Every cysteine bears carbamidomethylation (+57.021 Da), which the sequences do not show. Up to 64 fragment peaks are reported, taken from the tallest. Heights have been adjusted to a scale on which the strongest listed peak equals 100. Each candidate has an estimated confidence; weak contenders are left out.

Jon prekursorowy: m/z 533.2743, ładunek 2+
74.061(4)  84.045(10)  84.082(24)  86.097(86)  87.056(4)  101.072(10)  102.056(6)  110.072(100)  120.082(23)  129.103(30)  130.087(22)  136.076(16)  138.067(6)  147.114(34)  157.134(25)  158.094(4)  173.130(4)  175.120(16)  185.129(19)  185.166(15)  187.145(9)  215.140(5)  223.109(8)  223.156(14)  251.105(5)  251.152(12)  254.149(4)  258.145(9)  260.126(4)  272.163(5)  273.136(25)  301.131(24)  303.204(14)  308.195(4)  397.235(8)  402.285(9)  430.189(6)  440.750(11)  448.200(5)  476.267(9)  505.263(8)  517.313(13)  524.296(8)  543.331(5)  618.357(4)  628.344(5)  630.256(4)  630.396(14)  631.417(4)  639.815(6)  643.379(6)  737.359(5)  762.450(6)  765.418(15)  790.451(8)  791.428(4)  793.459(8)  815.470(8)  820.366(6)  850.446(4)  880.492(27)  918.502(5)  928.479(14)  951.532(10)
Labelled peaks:
147.114 y(1)
303.204 y(3)
505.263 y(5)
765.418 y(7)
928.479 y(8)
301.131 b(2)
448.200 b(3)
820.366 b(7)
129.103 y(1)-18
130.087 y(1)-17
430.189 b(3)-18
273.136 a(2)
84.082 imm K-17
86.097 imm L/I
110.072 imm H
120.082 imm F
136.076 imm Y
Match: HYFISDGVK
How sure: confident, 99%
Calculated mass: 1064.5291 Da; Share of listed intensity explained: 53%; Cleavages seen: 7 of 8; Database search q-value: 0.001; Residues whose order the peaks leave open: S5-D6

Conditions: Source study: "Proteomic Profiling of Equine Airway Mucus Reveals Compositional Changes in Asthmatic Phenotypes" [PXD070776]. The sample analysed here came from Equus caballus. Alcian Blue precipitation of mucus from cell-free BALF, resolubilisation, dialysis, FASP with Lys-C/trypsin digestion, C18 StageTip desalting; nano-LC (PepMap C18, 50 cm) on Q Exactive HF, data-dependent top-15, label-free quantification. Proteolysis was carried out with trypsin. Which instrument and fragmentation? Q Exactive HF and HCD.